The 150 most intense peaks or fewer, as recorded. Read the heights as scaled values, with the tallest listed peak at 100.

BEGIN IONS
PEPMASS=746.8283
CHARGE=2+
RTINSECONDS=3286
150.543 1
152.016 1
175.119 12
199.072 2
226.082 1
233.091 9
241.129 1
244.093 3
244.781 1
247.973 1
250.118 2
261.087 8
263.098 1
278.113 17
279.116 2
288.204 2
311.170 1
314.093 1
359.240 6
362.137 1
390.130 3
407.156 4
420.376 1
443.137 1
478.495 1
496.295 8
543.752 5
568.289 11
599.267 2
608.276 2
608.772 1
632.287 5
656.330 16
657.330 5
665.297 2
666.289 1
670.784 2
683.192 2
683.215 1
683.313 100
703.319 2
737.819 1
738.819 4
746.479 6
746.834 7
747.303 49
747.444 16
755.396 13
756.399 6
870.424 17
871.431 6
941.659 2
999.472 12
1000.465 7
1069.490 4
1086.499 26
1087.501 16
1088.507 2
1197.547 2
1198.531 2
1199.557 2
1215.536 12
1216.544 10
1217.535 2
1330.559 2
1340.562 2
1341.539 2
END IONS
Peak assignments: {"175.119": "y1+ +R", "288.204": "y2+ +I", "359.240": "y3+ +A", "496.295": "y4+ +H", "656.330": "y5+ +C[Carbamidomethyl]", "755.396": "y6+ +V", "870.424": "y7+ +D", "999.472": "y8+ +E", "1086.499": "y9+ +S", "543.752": "y9++", "1215.536": "y10+ +E", "608.276": "y10++", "665.297": "y11++ +N", "278.113": "b2+ +YN", "407.156": "b3+ +E", "599.267": "y10-H2O++", "261.087": "b2-NH3+", "390.130": "b3-NH3+", "250.118": "a2+", "737.819": "precursor-H2O++", "226.082": "int(NE-H2O)", "244.093": "int(NE)", "279.116": "b2+ isotope", "608.772": "y10++ isotope", "657.330": "y5+ isotope", "756.399": "y6+ isotope", "871.431": "y7+ isotope", "1087.501": "y9+ isotope", "1088.507": "y9+ 2nd isotope", "1216.544": "y10+ isotope"}
Best match: YNESEDVC[Carbamidomethyl]HAIR (99%)
Bond coverage: 11 of 11; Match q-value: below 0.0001; Protein match: Ribonuclease Y 1 (rny1, Q6MNQ3); Organism: Bdellovibrio bacteriovorus; Order not shown by the fragments: none

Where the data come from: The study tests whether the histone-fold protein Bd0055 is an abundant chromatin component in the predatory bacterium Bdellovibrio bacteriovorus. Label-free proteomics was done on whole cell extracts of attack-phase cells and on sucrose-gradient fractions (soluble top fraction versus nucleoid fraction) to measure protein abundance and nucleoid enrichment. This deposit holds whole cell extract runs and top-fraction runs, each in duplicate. The sample: organism: Bdellovibrio bacteriovorus; material: cells; extract: whole cell extract; method: Q Exactive, HCD, 120 min gradient. Cleaved with trypsin. Precursor fragmentation: HCD.